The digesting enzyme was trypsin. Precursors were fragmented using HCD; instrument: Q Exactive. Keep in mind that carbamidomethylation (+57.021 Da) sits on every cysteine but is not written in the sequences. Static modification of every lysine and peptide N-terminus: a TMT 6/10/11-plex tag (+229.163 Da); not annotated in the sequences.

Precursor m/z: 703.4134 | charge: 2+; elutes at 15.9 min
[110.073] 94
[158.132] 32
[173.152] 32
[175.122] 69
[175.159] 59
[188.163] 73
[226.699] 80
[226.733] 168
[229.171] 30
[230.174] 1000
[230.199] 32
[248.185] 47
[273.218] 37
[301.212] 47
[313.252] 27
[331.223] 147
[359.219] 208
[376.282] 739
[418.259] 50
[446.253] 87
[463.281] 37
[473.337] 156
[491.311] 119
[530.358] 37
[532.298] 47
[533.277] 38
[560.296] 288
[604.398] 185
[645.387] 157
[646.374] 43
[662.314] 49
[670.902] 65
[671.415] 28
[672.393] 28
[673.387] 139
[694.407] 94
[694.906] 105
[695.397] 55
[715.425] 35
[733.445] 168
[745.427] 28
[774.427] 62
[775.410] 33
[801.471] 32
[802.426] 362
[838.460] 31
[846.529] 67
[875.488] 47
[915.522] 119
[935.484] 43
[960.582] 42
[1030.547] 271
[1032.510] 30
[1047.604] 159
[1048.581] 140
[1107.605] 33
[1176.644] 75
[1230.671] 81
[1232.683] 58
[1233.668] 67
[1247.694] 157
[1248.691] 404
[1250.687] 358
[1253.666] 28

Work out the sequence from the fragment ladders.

Converting the precursor at m/z 703.4134 (2+) to neutral mass gives 1404.812 Da.

Starting from water plus a proton (19.018), the y series reads from the C-terminus:
y1 376.282: +357.264 = K(+229.16)
y2 491.311: +115.029 = D
y3 604.398: +113.087 = L/I
y4 733.445: +129.047 = E
y5 846.529: +113.084 = L/I
y6 960.582: +114.053 = N
y7 1047.604: +87.022 = S
Intact peptide (MH+) less the final y ion: 358.22 = E with the terminal +229.16

Reading the b ions from the N-terminus, with a proton (1.007) as the start:
b1 359.219: +358.212 = E with the terminal +229.16
b2 446.253: +87.034 = S
b3 560.296: +114.043 = N
b4 673.387: +113.091 = L/I
b5 802.426: +129.039 = E
b6 915.522: +113.096 = L/I
b7 1030.547: +115.025 = D
MH+ less water exceeds the last b ion by 357.26, corresponding to K(+229.16)

The matching sequence is ESNIELDK, which has a calculated mass of 1404.787 Da. The masses do not tell L from I, so that choice is not read from the ladders.

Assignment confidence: 99%
Peak annotations:
whole tag: 230.174
a(1): 331.223
b(1): 359.219
y(1): 376.282
a(2): 418.259
b(2): 446.253
y(2): 491.311
a(3): 532.298
b(3): 560.296
y(3): 604.398
a(4): 645.387
b(4): 673.387
prec-H2O++: 694.407
prec-NH3++: 694.906
prec-NH3++ isotope: 695.397
y(4)-H2O: 715.425
y(4): 733.445
a(5): 774.427
b(5): 802.426
y(5): 846.529
b(6): 915.522
y(6): 960.582
b(7): 1030.547
y(7): 1047.604